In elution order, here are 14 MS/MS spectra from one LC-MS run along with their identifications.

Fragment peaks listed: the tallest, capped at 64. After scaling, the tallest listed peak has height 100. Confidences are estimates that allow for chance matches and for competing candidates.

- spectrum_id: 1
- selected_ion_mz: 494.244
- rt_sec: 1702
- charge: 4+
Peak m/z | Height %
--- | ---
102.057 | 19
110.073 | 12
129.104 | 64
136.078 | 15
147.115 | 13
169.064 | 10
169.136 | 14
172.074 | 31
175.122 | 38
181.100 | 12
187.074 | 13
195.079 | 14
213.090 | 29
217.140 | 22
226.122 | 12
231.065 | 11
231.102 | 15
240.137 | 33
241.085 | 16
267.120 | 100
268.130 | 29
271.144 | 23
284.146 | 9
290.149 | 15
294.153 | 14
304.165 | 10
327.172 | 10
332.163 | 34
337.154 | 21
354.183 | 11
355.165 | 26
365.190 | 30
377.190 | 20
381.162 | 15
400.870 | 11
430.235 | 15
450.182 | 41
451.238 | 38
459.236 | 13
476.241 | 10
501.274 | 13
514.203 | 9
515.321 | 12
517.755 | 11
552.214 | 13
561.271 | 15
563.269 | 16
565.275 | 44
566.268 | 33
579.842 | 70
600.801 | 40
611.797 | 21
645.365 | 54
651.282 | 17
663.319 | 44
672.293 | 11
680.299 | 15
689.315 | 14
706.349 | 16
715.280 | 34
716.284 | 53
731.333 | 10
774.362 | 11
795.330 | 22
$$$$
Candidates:
1. GVKHDVGSHPDAPNLC(+57.02)DR (0.90)
Taxon: Carnobacterium divergens
Peaks accounted for: 110.073 [H immonium], 129.104 [a2], 175.122 [y1], 290.149 [y2], 377.190 [b11 3+], 400.870 [b12 3+], 450.182 [y3], 459.236 [b9 2+], 563.269 [y4], 565.275 [b11 2+], 600.801 [b12 2+], 706.349 [b14 2+], 774.362 [y6]

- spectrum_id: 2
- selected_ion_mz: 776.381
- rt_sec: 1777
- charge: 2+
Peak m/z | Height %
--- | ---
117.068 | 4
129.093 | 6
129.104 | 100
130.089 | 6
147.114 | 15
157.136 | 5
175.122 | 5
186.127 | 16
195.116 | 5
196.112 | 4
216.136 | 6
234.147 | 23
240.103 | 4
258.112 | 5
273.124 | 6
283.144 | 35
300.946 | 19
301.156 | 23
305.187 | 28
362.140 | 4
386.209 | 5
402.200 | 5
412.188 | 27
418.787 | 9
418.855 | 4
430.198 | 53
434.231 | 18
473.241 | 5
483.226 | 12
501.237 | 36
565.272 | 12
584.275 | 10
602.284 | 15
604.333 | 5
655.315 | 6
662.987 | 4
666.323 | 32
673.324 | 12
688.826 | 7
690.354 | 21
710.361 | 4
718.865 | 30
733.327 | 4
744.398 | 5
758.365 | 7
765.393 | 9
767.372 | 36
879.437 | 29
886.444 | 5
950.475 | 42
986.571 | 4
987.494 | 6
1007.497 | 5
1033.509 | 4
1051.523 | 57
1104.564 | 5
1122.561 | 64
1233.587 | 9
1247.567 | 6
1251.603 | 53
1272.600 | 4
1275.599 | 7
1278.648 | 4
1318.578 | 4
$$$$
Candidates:
1. DGKEATANVTMEASK (0.99)
Peaks accounted for: 129.104 [y1-H2O], 130.089 [y1-NH3], 147.114 [y1], 186.127 [internal-GK], 216.136 [y2-H2O], 234.147 [y2], 283.144 [b3-H2O], 301.156 [b3], 305.187 [y3], 362.140 [internal-TME], 386.209 [internal-GKEA], 412.188 [b4-H2O], 430.198 [b4], 434.231 [y4], 473.241 [a5], 483.226 [b5-H2O], 501.237 [b5], 565.272 [y5], 584.275 [b6-H2O], 602.284 [b6], 655.315 [b7-H2O], 666.323 [y6], 673.324 [b7], 690.354 [y13 2+], 718.865 [y14 2+], 765.393 [y7], 767.372 [precursor-H2O 2+], 879.437 [y8], 886.444 [b9], 950.475 [y9], 987.494 [b10], 1033.509 [y10-H2O], 1051.523 [y10], 1122.561 [y11], 1233.587 [y12-H2O], 1247.567 [b12], 1251.603 [y12]

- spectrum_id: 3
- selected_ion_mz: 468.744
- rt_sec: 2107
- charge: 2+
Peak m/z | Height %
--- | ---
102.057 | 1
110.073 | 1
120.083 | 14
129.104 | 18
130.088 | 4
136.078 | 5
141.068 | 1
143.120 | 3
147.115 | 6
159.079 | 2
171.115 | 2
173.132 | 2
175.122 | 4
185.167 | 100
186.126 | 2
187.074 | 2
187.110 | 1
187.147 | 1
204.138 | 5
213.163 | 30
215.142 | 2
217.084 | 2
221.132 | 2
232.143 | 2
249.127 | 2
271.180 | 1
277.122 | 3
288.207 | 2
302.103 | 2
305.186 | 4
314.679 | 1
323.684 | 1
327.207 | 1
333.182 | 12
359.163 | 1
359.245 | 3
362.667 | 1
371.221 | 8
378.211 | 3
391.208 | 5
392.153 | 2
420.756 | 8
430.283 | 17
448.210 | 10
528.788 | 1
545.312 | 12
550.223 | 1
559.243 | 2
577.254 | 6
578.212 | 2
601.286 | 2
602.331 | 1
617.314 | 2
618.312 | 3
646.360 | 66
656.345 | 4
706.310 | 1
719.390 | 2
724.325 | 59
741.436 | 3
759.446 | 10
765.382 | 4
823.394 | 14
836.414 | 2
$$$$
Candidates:
1. IVFEDGEK (0.95)
2. IVFEDEGK (0.05)
Taxon: Carnobacterium divergens
Peaks accounted for (top candidate): 102.057 [E immonium], 120.083 [F immonium], 129.104 [y1-H2O], 130.088 [y1-NH3], 147.115 [y1], 159.079 [internal-GE-CO], 185.167 [a2], 187.074 [internal-GE], 213.163 [b2], 249.127 [internal-FE-CO], 277.122 [internal-FE], 302.103 [internal-EDG], 333.182 [y3], 362.667 [y6 2+], 392.153 [internal-FED], 448.210 [y4], 559.243 [y5-H2O], 577.254 [y5], 706.310 [y6-H2O], 724.325 [y6], 823.394 [y7]

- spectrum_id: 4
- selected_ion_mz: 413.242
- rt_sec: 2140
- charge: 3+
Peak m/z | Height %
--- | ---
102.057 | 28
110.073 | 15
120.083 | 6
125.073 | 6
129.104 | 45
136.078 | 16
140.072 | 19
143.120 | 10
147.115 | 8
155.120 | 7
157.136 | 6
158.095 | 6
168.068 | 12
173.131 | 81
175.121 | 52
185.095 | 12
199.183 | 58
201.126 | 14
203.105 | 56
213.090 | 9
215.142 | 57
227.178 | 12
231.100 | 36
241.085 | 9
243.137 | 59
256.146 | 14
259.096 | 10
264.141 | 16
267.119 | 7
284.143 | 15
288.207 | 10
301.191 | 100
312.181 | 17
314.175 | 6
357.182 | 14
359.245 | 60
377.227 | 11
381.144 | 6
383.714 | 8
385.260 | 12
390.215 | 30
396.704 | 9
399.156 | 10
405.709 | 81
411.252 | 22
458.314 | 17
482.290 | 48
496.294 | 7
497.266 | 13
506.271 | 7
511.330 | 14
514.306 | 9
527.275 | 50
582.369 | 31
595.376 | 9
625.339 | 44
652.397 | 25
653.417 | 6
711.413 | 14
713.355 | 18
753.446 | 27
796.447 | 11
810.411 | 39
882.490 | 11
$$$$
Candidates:
1. IIEETGLAVHR (0.99)
Taxon: Carnobacterium divergens
Peaks accounted for: 102.057 [E immonium], 110.073 [H immonium], 158.095 [y1-NH3], 175.121 [y1], 199.183 [a2], 227.178 [b2], 312.181 [y2], 377.227 [y7 2+], 411.252 [y3], 482.290 [y4], 497.266 [y9-H2O 2+], 506.271 [y9 2+], 595.376 [y5], 652.397 [y6], 753.446 [y7], 882.490 [y8]
Another precursor seems to contribute: IEAPIPGK (2+, m/z 412.75): 147.115 [y1], 243.137 [b2], 301.191 [y3], 314.175 [b3], 511.330 [y5], 582.369 [y6], 711.413 [y7]

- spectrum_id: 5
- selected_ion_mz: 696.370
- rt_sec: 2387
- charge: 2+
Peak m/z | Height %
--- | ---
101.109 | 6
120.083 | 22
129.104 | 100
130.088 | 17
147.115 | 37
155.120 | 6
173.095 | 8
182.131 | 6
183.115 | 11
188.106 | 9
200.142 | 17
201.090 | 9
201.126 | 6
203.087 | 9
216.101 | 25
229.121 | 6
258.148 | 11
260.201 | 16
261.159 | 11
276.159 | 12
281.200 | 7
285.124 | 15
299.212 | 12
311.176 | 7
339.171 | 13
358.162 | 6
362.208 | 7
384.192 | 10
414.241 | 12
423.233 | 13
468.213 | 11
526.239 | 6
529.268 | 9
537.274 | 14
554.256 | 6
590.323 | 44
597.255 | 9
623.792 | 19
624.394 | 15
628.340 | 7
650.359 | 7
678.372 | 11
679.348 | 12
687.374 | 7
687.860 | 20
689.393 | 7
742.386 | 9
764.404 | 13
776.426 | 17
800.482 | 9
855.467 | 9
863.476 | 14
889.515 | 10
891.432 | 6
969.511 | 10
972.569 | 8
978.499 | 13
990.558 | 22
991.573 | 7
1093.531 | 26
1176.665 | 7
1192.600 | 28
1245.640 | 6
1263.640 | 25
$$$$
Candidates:
1. KAVDDVNLNFEK (0.99)
Peaks accounted for: 101.109 [a1], 120.083 [F immonium], 129.104 [y1-H2O], 130.088 [y1-NH3], 147.115 [y1], 182.131 [b2-H2O], 183.115 [b2-NH3], 200.142 [b2], 258.148 [y2-H2O], 276.159 [y2], 281.200 [b3-H2O], 299.212 [b3], 414.241 [b4], 423.233 [y7-H2O 2+], 529.268 [b5], 537.274 [y4], 628.340 [b6], 650.359 [y5], 687.860 [precursor-NH3 2+], 742.386 [b7], 764.404 [y6], 855.467 [b8], 863.476 [y7], 969.511 [b9], 978.499 [y8], 1093.531 [y9], 1192.600 [y10], 1263.640 [y11]
Another precursor seems to contribute: NTSVTLSVPGSTTK (2+, m/z 696.38): 216.101 [b2], 590.323 [y6], 689.393 [y7], 776.426 [y8], 889.515 [y9], 990.558 [y10], 1176.665 [y12]

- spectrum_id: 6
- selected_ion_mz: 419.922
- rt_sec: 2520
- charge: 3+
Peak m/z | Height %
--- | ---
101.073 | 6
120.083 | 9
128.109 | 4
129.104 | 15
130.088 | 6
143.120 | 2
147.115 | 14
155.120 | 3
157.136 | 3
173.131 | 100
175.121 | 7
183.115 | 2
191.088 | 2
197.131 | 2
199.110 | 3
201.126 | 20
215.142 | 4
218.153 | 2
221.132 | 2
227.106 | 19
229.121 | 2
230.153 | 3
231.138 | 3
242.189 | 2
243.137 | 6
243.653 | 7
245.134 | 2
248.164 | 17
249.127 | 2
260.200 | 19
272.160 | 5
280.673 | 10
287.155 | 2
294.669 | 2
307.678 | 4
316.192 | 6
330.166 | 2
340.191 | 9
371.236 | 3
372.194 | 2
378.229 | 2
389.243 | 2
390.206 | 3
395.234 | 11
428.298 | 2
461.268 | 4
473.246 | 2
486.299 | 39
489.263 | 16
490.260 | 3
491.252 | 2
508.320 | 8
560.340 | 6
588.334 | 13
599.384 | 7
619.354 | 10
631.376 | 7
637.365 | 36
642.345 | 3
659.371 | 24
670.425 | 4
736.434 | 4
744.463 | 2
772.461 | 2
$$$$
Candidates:
1. FRGQVAIPEIK (0.99)
Peaks accounted for: 101.073 [Q immonium], 120.083 [F immonium], 129.104 [y1-H2O], 130.088 [y1-NH3], 147.115 [y1], 242.189 [y2-H2O], 243.653 [y4 2+], 245.134 [b4 2+], 260.200 [y2], 287.155 [b2-NH3], 294.669 [b5 2+], 340.191 [internal-IPE], 371.236 [y3-H2O], 389.243 [y3], 461.268 [a4], 486.299 [y4], 489.263 [b4], 560.340 [a5], 588.334 [b5], 599.384 [y5], 631.376 [a6], 642.345 [b6-NH3], 659.371 [b6], 670.425 [y6], 744.463 [a7], 772.461 [b7]
Another precursor seems to contribute: TVELFTK (2+, m/z 419.24): 201.126 [b2], 248.164 [y2], 395.234 [y3], 508.320 [y4], 637.365 [y5], 736.434 [y6]

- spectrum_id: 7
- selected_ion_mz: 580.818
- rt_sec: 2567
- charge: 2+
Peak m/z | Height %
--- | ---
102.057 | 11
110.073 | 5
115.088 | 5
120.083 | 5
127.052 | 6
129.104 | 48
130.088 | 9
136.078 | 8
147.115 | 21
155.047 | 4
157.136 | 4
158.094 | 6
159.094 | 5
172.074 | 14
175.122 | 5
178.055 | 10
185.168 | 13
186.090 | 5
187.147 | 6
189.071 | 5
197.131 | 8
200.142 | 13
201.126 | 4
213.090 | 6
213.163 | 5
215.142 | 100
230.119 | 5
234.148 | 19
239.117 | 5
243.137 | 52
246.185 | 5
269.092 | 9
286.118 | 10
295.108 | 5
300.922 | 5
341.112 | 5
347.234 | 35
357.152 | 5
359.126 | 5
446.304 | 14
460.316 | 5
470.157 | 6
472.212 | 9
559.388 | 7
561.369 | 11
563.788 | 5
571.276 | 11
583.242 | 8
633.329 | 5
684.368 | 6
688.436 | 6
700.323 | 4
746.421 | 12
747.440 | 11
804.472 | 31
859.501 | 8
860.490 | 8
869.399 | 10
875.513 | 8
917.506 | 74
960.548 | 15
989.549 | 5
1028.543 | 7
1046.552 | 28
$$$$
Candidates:
1. GNNAGWTLTVK (0.90)
2. IEGGDELVLSK picked at isotope +1 (0.05)
Taxon: Carnobacterium divergens
Peaks accounted for (top candidate): 129.104 [y1-H2O], 130.088 [y1-NH3], 147.115 [y1], 155.047 [b2-NH3], 159.094 [W immonium], 172.074 [b2], 246.185 [y2], 269.092 [b3-NH3], 286.118 [b3], 347.234 [y3], 357.152 [b4], 460.316 [y4], 561.369 [y5], 804.472 [y7], 875.513 [y8], 989.549 [y9]

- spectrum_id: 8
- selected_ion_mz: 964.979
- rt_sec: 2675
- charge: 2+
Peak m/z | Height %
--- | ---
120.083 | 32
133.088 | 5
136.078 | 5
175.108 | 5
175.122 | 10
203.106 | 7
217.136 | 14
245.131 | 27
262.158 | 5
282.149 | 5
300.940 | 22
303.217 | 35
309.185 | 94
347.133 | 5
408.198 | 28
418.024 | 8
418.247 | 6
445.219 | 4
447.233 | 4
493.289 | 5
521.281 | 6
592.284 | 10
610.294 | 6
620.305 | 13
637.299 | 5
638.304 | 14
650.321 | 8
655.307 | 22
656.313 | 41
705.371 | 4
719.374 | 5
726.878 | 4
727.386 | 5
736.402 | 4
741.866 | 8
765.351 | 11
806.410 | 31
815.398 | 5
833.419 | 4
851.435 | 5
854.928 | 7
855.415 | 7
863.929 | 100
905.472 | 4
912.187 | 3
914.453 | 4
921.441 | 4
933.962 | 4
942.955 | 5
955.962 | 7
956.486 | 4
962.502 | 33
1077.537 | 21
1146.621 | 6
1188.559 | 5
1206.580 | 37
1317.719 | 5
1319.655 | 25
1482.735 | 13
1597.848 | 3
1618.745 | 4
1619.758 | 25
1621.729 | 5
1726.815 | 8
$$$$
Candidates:
1. TTPFYIEDGVSVSDDKR (0.99)
Taxon: Carnobacterium divergens
Peaks accounted for: 120.083 [F immonium], 136.078 [Y immonium], 175.108 [a2], 175.122 [y1], 203.106 [b2], 217.136 [internal-PF-CO], 245.131 [internal-PF], 282.149 [b3-H2O], 303.217 [y2], 408.198 [internal-PFY], 418.247 [y3], 447.233 [b4], 521.281 [internal-PFYI], 592.284 [b5-H2O], 610.294 [b5], 620.305 [y5], 705.371 [b6-H2O], 719.374 [y6], 741.866 [y13 2+], 765.351 [internal-PFYIED], 806.410 [y7], 815.398 [y14 2+], 854.928 [y15-H2O 2+], 855.415 [y15-NH3 2+], 863.929 [y15 2+], 905.472 [y8], 914.453 [y16 2+], 955.962 [precursor-H2O 2+], 962.502 [y9], 1077.537 [y10], 1188.559 [y11-H2O], 1206.580 [y11], 1319.655 [y12], 1482.735 [y13], 1726.815 [y15]

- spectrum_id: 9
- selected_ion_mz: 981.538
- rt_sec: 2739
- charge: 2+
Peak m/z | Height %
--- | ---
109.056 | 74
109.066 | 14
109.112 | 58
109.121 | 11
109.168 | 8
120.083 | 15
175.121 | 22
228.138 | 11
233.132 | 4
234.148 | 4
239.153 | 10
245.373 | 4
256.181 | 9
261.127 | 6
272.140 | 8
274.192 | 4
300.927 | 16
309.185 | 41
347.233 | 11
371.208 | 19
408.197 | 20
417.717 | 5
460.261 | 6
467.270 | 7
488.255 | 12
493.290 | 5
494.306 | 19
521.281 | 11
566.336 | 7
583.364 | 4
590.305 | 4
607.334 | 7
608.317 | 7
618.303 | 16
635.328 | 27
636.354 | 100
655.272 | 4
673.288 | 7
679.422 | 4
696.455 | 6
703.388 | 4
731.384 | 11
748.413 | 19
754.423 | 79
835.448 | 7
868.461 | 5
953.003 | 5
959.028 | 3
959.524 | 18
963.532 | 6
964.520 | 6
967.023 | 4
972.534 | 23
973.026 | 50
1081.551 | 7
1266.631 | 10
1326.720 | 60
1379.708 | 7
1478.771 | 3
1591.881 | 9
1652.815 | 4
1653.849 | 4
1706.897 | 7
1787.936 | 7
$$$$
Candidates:
1. VRDIVLGQGATTDSFINR (0.90)
Taxon: Carnobacterium divergens
Peaks accounted for: 120.083 [F immonium], 175.121 [y1], 239.153 [b2-NH3], 256.181 [b2], 272.140 [y2-NH3], 371.208 [b3], 467.270 [b4-NH3], 566.336 [b5-NH3], 583.364 [b5], 636.354 [y5], 679.422 [b6-NH3], 696.455 [b6], 731.384 [y14-NH3 2+], 972.534 [precursor-H2O 2+], 973.026 [precursor-NH3 2+], 1081.551 [y10], 1266.631 [y12], 1326.720 [b13], 1379.708 [y13], 1478.771 [y14], 1706.897 [y16]

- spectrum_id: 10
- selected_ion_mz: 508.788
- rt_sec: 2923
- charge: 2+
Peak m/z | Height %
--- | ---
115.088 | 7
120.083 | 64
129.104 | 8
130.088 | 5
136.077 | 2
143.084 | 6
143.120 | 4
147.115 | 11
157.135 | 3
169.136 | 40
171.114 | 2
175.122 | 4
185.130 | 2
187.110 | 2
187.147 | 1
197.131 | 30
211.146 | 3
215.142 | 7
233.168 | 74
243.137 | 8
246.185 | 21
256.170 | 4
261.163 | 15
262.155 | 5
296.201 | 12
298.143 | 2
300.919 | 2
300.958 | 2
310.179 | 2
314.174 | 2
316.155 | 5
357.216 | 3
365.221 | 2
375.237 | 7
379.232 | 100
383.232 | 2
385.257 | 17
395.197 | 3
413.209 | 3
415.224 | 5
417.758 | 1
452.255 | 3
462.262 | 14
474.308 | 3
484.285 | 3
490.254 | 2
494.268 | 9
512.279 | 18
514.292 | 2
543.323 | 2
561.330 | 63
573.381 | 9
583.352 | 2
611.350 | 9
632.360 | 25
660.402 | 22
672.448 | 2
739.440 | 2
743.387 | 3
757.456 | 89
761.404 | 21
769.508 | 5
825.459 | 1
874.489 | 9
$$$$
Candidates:
1. AALEAWISR (0.90)
Peaks accounted for: 115.088 [a2], 143.084 [b2], 175.122 [y1], 256.170 [b3], 262.155 [y2], 375.237 [y3], 632.360 [y5], 743.387 [y6-H2O], 761.404 [y6], 874.489 [y7]
Another precursor seems to contribute: FLPVVSEVK (2+, m/z 509.31): 147.115 [y1], 246.185 [y2], 261.163 [b2], 462.262 [y4], 561.330 [y5], 660.402 [y6], 757.456 [y7]

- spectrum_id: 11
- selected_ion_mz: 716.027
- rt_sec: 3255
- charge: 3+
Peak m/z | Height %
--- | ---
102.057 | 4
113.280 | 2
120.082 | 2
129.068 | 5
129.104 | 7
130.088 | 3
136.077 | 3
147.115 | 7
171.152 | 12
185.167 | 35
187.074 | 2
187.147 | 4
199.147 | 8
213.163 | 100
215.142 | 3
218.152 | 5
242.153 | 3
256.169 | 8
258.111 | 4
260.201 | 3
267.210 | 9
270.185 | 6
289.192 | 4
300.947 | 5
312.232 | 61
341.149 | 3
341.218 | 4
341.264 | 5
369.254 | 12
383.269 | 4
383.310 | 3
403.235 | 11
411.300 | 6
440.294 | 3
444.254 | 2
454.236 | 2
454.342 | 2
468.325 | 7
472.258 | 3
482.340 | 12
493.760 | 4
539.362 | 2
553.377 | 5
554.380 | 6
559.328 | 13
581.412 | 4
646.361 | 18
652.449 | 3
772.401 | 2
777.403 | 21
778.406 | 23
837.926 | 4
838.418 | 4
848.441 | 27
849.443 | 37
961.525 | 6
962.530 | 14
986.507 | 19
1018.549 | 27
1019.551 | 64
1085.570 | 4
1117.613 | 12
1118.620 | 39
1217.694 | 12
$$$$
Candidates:
1. AGETLMEESIVPHSFEELK (0.85)
Taxon: Carnobacterium divergens
Peaks accounted for: 102.057 [E immonium], 120.082 [F immonium], 129.068 [b2], 129.104 [y1-H2O], 130.088 [y1-NH3], 147.115 [y1], 258.111 [b3], 260.201 [y2], 341.149 [b4-H2O], 454.236 [b5-H2O], 493.760 [y8 2+], 772.401 [y13 2+], 837.926 [y14 2+], 986.507 [y8], 1085.570 [y9]
Another precursor seems to contribute: VLVVGLAMSGVNAAK (2+, m/z 714.93): 213.163 [b2], 218.152 [y2], 289.192 [y3], 312.232 [b3], 403.235 [y4], 411.300 [b4], 468.325 [b5], 559.328 [y6], 581.412 [b6], 646.361 [y7], 652.449 [b7], 777.403 [y8], 848.441 [y9], 961.525 [y10], 1018.549 [y11], 1117.613 [y12]

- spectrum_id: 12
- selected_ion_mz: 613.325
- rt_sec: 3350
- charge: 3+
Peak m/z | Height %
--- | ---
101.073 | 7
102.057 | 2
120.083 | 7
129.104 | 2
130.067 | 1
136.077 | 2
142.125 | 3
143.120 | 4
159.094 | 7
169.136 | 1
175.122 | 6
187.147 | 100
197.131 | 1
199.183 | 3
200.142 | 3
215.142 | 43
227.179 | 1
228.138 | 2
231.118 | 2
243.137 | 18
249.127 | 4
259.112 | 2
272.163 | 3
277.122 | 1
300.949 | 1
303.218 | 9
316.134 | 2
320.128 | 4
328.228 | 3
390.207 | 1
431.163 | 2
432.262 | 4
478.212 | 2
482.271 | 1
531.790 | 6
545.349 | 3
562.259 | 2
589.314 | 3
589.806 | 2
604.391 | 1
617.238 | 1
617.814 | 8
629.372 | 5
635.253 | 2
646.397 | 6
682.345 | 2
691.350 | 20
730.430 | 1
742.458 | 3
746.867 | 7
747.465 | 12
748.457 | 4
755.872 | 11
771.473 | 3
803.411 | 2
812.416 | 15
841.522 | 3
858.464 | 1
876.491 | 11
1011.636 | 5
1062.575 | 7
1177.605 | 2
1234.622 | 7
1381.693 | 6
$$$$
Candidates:
1. TIIEFGDWETTLEKR (0.99)
Peaks accounted for: 102.057 [E immonium], 120.083 [F immonium], 159.094 [W immonium], 175.122 [y1], 187.147 [a2], 197.131 [b2-H2O], 199.183 [internal-II-CO], 215.142 [b2], 227.179 [internal-II], 243.137 [internal-IE], 249.127 [internal-EF-CO], 259.112 [internal-EF-H2O], 277.122 [internal-EF], 303.218 [y2], 316.134 [internal-WE], 320.128 [internal-FGD], 328.228 [b3], 390.207 [internal-IEF], 431.163 [internal-DWE], 432.262 [y3], 531.790 [y8 2+], 545.349 [y4], 617.814 [y10 2+], 629.372 [y5-NH3], 646.397 [y5], 682.345 [y11-H2O 2+], 691.350 [y11 2+], 746.867 [y12-H2O 2+], 755.872 [y12 2+], 803.411 [y13-H2O 2+], 812.416 [y13 2+], 876.491 [y7], 1062.575 [y8], 1177.605 [y9], 1234.622 [y10], 1381.693 [y11]

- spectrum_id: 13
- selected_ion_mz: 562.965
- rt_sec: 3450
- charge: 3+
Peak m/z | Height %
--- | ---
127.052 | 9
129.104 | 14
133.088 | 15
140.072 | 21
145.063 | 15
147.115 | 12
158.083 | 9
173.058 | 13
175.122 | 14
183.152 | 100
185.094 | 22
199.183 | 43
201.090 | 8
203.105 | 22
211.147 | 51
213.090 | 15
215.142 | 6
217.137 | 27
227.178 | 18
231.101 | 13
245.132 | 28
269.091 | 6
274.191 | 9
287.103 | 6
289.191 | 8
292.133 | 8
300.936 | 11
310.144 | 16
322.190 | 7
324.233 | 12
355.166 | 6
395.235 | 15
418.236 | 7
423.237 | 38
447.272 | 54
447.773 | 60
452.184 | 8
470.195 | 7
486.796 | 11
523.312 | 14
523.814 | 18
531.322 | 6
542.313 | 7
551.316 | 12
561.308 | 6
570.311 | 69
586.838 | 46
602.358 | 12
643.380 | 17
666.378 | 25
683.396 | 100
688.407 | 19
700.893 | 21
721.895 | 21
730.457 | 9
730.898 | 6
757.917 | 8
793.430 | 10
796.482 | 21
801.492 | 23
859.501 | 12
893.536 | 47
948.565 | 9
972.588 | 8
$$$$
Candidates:
1. DGNDLAEIEKAIEAAK (0.99)
Taxon: Carnobacterium divergens
Peaks accounted for: 129.104 [y1-H2O], 145.063 [a2], 147.115 [y1], 173.058 [b2], 269.091 [b3-H2O], 287.103 [b3], 289.191 [y3], 418.236 [y4], 486.796 [y9 2+], 531.322 [y5], 542.313 [y10-H2O 2+], 551.316 [y10 2+], 586.838 [y11 2+], 602.358 [y6], 643.380 [y12 2+], 700.893 [y13 2+], 730.457 [y7], 757.917 [y14 2+], 859.501 [y8], 972.588 [y9]
Another precursor seems to contribute: ETPILFTFR (2+, m/z 562.32): 175.122 [y1], 231.101 [b2], 322.190 [y2], 570.311 [y4], 683.396 [y5], 796.482 [y6], 893.536 [y7]

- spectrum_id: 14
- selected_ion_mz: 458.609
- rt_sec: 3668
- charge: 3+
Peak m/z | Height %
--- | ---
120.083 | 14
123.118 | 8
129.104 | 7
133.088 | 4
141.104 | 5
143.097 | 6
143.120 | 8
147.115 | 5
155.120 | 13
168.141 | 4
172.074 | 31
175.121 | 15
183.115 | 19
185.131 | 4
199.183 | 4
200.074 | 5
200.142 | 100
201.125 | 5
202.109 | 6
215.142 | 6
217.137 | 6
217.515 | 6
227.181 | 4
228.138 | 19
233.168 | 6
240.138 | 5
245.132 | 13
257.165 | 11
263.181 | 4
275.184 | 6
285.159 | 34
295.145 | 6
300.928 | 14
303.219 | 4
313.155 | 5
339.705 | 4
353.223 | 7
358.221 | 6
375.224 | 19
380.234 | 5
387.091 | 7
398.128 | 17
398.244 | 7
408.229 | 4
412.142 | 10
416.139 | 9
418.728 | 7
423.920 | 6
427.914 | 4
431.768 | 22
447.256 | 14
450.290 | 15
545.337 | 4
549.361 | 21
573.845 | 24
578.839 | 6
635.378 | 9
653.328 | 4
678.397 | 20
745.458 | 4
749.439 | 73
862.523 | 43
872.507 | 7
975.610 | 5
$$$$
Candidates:
1. NLGNIIAEVFKR (0.99)
Taxon: Carnobacterium divergens
Peaks accounted for: 120.083 [F immonium], 172.074 [internal-GN], 175.121 [y1], 185.131 [internal-IA], 199.183 [internal-II-CO], 200.142 [a2], 217.137 [y3-NH3 2+], 227.181 [internal-II], 228.138 [b2], 257.165 [a3], 275.184 [y4 2+], 285.159 [b3], 303.219 [y2], 339.705 [y5 2+], 375.224 [y6 2+], 398.244 [internal-LGNI], 431.768 [y7 2+], 450.290 [y3], 545.337 [y9 2+], 549.361 [y4], 573.845 [y10 2+], 678.397 [y5], 749.439 [y6], 862.523 [y7], 975.610 [y8]

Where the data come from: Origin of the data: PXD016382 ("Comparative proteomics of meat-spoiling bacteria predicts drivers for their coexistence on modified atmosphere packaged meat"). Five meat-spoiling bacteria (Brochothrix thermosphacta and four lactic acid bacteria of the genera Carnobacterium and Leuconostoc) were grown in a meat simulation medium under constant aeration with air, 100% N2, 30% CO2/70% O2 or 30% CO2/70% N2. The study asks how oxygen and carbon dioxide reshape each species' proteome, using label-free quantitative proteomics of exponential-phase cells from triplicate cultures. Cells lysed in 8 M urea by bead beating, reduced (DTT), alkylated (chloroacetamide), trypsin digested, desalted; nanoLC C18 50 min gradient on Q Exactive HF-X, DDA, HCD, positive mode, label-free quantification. Sample details: material: bacterial cells; medium: meat simulation medium; time: exponential growth phase. Protease: trypsin. Data were collected with HCD fragmentation on Q Exactive HF-X.